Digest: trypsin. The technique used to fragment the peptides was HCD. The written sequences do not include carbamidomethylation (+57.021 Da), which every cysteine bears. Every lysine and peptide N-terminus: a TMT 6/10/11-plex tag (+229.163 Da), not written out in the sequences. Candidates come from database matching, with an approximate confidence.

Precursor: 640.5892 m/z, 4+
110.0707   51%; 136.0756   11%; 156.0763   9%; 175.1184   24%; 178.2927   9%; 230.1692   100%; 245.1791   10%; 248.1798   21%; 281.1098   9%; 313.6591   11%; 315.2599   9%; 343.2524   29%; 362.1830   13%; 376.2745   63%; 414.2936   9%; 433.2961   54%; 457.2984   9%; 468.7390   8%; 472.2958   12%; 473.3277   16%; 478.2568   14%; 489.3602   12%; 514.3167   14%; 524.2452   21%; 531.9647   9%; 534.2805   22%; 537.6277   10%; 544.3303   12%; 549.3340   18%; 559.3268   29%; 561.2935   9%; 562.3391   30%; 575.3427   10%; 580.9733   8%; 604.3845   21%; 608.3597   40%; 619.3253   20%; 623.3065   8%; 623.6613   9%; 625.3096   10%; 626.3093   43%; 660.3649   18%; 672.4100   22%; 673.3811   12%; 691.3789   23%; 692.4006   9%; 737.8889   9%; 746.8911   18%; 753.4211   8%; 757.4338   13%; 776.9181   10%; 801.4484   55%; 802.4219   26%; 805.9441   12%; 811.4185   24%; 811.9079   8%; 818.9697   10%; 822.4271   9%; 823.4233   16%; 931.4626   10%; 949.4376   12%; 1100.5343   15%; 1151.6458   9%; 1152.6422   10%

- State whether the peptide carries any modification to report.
  No, none.

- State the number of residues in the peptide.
  Residue count: 16.

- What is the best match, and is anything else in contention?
  IESLEHEKADEEEEGK, probability 99%

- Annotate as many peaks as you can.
  110.07	Imm-H
230.17	whole tag
315.26	a(1)
343.25	b(1)
376.27	y(1)
433.30	y(2)
472.30	b(2)
534.28	b(7) 2+
537.63	b(10) 3+
544.33	y(3)-H2O
559.33	b(3)
562.34	y(3)
623.66	b(12) 3+
672.41	b(4)
691.38	y(4)
737.89	y(9)-H2O 2+
746.89	y(9) 2+
801.45	b(5)
802.42	y(5)-H2O
805.94	b(10) 2+
811.42	y(10) 2+
931.46	y(6)-H2O
1100.53	y(15)-NH3 2+

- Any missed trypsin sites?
  1, after K8.